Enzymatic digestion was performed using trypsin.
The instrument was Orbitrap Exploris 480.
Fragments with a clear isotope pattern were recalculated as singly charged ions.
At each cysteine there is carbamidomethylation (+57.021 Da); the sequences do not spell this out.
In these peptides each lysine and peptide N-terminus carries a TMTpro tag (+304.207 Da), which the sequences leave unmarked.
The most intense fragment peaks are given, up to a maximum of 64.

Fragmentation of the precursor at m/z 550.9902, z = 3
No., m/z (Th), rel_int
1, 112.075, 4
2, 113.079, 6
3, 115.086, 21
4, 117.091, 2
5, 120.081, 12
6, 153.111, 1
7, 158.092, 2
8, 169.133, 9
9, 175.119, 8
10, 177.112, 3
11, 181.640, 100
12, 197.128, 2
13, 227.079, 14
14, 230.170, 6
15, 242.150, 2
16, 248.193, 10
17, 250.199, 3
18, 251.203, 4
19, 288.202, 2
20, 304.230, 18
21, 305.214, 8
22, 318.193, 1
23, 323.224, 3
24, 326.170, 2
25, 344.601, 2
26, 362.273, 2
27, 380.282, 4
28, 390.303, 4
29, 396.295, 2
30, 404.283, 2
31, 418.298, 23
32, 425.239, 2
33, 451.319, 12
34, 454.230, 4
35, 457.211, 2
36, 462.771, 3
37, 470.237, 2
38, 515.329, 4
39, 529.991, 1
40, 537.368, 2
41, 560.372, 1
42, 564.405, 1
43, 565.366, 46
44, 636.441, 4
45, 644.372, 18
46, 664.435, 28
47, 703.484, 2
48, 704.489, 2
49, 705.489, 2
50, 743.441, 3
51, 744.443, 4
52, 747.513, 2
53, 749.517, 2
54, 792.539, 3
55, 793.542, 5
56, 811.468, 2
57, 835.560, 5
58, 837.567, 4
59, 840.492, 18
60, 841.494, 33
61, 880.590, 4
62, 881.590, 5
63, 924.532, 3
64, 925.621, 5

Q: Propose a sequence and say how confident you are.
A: IFVM[Oxidation]PVEQVIR [very high, 99%]

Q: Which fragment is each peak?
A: 175.119 is y1 | 288.202 is y2 | 515.329 is y4 | 644.372 is y5 | 743.441 is y6 | 840.492 is y7 | 418.298 is b1 | 565.366 is b2 | 664.435 is b3 | 811.468 is b4 | 158.092 is y1-NH3 | 390.303 is a1 | 537.368 is a2 | 636.441 is a3 | 326.170 is PVE internal | 454.230 is PVEQ internal | 120.081 is imm(F) | 305.214 is cleaved tag

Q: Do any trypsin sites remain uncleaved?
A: There are none.